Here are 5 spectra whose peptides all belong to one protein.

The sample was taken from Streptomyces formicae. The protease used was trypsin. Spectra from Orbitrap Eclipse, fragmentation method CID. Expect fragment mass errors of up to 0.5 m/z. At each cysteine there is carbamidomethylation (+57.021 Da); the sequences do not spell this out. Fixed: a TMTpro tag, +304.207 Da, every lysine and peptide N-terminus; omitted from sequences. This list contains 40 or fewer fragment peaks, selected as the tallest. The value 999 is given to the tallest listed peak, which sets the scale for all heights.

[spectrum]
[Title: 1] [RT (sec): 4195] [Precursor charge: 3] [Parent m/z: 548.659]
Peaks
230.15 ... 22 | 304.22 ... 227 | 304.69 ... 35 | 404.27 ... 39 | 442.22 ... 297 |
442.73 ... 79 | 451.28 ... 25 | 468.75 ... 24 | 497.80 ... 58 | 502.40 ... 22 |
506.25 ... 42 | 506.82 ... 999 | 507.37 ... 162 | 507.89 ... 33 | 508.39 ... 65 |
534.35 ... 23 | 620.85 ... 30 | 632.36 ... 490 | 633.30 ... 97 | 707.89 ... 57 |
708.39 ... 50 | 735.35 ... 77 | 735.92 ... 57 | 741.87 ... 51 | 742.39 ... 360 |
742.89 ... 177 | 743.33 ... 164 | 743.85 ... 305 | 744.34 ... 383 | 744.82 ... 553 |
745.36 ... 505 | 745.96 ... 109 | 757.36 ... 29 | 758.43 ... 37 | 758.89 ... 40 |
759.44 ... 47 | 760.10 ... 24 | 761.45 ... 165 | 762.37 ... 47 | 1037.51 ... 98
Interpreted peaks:
- 304.22: y2++
- 442.22: y4++
- 506.82: y5++
- 620.85: y7++
- 404.27: b1+
- 632.36: b3+
- 761.45: b4+
- 1037.51: b6+
- 735.35: b7++
- 497.80: y5-H2O++
- 633.30: b3+ 13C
- 762.37: b4+ 13C
Top hit: VLDEFEKR
Confidence: secure, 99%

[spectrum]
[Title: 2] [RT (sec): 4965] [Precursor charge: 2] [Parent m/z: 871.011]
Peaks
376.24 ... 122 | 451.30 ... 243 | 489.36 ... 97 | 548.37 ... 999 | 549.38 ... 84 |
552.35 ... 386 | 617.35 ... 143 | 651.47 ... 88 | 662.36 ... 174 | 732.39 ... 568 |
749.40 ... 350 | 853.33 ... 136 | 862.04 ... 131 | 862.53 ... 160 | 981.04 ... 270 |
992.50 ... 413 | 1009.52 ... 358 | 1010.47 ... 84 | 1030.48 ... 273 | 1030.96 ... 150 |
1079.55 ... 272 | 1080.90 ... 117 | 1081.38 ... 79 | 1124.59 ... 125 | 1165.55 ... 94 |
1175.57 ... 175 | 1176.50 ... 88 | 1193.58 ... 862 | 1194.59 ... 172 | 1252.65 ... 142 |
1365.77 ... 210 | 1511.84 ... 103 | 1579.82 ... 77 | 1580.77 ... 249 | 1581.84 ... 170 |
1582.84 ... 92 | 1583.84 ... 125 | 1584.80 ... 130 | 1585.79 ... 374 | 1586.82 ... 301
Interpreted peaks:
- 451.30: y1+
- 548.37: y2+
- 662.36: y3+
- 749.40: y4+
- 862.53: y5+
- 1009.52: y6+
- 1124.59: y7+
- 1252.65: y8+
- 1365.77: y9+
- 376.24: b1+
- 489.36: b2+
- 617.35: b3+
- 732.39: b4+
- 992.50: b6+
- 1079.55: b7+
- 1193.58: b8+
- 1175.57: b8-H2O+
- 862.04: parent-H2O++
- 549.38: y2+ 13C
- 1010.47: y6+ 13C
- 1176.50: b8-H2O+ 13C
- 1194.59: b8+ 13C
Top hit: ALQDFLSNPK
Confidence: secure, 99%

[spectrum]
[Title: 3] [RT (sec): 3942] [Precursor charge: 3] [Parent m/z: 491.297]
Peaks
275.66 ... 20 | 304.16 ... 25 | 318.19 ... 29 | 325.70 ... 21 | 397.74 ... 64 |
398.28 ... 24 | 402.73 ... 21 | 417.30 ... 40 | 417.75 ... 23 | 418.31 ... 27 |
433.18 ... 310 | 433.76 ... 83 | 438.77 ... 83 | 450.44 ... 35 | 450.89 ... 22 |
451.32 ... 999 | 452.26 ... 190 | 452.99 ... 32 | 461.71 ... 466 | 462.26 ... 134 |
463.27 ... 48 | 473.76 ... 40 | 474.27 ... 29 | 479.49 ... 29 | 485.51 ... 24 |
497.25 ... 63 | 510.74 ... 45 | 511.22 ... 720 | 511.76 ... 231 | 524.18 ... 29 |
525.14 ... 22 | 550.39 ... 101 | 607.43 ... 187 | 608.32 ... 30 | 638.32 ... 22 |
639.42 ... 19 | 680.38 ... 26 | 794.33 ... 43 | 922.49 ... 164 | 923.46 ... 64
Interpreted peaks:
- 451.32: y1+
- 550.39: y2+
- 275.66: y2++
- 607.43: y3+
- 680.38: b3+
- 794.33: b4+
- 397.74: b4++
- 433.18: b5++
- 922.49: b6+
- 511.22: b7++
- 461.71: b6++ or y6++
- 452.26: y1+ 13C
- 608.32: y3+ 13C
- 923.46: b6+ 13C
Top hit: VFENAGVK
Confidence: secure, 98%

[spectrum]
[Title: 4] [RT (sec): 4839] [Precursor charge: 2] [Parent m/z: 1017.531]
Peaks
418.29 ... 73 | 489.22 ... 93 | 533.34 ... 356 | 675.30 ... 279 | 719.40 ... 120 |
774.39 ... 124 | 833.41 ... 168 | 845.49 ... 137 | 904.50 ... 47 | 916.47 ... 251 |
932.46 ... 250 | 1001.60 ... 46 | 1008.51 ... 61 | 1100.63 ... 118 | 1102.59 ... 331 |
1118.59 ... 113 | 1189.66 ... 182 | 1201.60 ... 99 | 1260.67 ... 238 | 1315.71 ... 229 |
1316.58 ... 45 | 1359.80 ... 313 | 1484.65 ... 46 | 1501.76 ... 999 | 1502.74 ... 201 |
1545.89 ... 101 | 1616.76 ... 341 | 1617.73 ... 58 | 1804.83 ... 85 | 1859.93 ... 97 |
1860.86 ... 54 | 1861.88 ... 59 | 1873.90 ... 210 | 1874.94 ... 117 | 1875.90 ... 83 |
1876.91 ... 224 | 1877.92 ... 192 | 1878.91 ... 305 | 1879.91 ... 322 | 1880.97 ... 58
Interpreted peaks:
- 489.22: y5+
- 675.30: y6+
- 774.39: y7+
- 845.49: y8+
- 916.47: y9+
- 1102.59: y11+
- 1201.60: y12+
- 1315.71: y13+
- 1501.76: y15+
- 1616.76: y16+
- 418.29: b1+
- 533.34: b2+
- 719.40: b4+
- 833.41: b5+
- 932.46: b6+
- 1118.59: b8+
- 1189.66: b9+
- 1260.67: b10+
- 1359.80: b11+
- 1545.89: b12+
- 1859.93: b16+
- 1484.65: y15-NH3+
- 1001.60: b7-H2O+
- 1100.63: b8-H2O+
- 904.50: a6+
- 1008.51: parent-H2O++
- 1316.58: y13+ 13C
- 1502.74: y15+ 13C
- 1617.73: y16+ 13C
- 1860.86: b16+ 13C
Top hit: LDGENVSVAAVWGGAER
Confidence: secure, 99%

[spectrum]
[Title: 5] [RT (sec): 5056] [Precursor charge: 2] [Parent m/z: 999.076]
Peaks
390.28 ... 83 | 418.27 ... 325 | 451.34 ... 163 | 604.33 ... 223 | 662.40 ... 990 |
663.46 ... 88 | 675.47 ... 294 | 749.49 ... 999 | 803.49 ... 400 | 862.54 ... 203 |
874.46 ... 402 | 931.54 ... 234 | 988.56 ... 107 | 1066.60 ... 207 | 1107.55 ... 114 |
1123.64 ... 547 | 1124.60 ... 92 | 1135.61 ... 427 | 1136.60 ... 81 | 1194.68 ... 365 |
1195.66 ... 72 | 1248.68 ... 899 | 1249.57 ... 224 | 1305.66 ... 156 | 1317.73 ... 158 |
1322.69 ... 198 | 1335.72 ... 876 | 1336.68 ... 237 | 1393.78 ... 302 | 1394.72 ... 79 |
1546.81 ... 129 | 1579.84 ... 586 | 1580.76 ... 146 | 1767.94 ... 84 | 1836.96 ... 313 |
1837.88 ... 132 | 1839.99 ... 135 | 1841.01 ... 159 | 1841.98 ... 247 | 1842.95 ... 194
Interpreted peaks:
- 451.34: y1+
- 662.40: y3+
- 749.49: y4+
- 862.54: y5+
- 1066.60: y7+
- 1123.64: y8+
- 1194.68: y9+
- 1322.69: y10+
- 1393.78: y11+
- 1579.84: y12+
- 418.27: b1+
- 604.33: b2+
- 675.47: b3+
- 803.49: b4+
- 874.46: b5+
- 931.54: b6+
- 988.56: b7+
- 1135.61: b8+
- 1248.68: b9+
- 1335.72: b10+
- 1546.81: b12+
- 1305.66: y10-NH3+
- 1317.73: b10-H2O+
- 390.28: a1+
- 1107.55: a8+
- 663.46: y3+ 13C
- 1124.60: y8+ 13C
- 1136.60: b8+ 13C
- 1195.66: y9+ 13C
- 1249.57: b9+ 13C
- 1336.68: b10+ 13C
- 1394.72: y11+ 13C
- 1580.76: y12+ 13C
Top hit: IWAQAGGFISPNK
Confidence: secure, 99%

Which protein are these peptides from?
Alpha-glucosides-binding periplasmic protein AglE (KY5_3136, A0A291Q9P4).

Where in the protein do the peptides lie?
LDGENVSVAAVWGGAER (63-79), VLDEFEKR (85-92), VFENAGVK (188-195), IWAQAGGFISPNK (374-386), ALQDFLSNPK (435-444).

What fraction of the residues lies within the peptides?
A total of 56 of 463 residues (12%).